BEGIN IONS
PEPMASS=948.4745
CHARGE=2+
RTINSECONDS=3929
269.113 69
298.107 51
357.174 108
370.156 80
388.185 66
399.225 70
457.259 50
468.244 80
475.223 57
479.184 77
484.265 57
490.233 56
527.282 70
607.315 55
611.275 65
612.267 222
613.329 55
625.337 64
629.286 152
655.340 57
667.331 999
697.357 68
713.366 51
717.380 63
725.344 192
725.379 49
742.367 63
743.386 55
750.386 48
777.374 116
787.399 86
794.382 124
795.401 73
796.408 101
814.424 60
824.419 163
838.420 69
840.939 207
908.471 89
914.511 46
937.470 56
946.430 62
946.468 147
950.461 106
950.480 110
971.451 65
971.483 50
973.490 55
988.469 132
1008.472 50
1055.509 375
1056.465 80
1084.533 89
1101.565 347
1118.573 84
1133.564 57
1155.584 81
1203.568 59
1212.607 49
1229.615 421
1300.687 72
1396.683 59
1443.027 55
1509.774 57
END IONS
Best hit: ENISNAIVM[+15.9949]IQPSLTSY, probability 0.95
Molecular formula: C82H134N20O29S
Theoretical neutral mass: 1894.9346 Da
Precursor error: -0.1 ppm
Bonds covered: 9 of 16
Fragment ions:
269.11	y2+
370.16	y3+
667.33	y6+
795.40	y7+
908.47	y8+
1055.51	y9+
357.17	b3+
629.29	b6+
742.37	b7+
988.47	b9+
1101.57	b10+
1229.62	b11+
777.37	y7-H2O+
611.28	b6-H2O+
612.27	b6-NH3+
725.34	b7-NH3+
824.42	b8-NH3+
971.45	b9-NH3+
1084.53	b10-NH3+
1212.61	b11-NH3+
1396.68	b13-NH3+
1509.77	b14-NH3+
399.23	internal PSLT

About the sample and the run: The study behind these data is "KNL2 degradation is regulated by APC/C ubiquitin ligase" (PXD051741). Sample source (organism): Arabidopsis thaliana. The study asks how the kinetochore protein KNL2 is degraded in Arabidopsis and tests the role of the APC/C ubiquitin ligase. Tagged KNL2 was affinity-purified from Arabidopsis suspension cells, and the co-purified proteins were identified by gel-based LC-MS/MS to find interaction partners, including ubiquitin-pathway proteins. Recorded for this sample: extract: IgG bead affinity purification, in-gel tryptic digest. The digesting enzyme was trypsin. Mass spectrometer: maXis.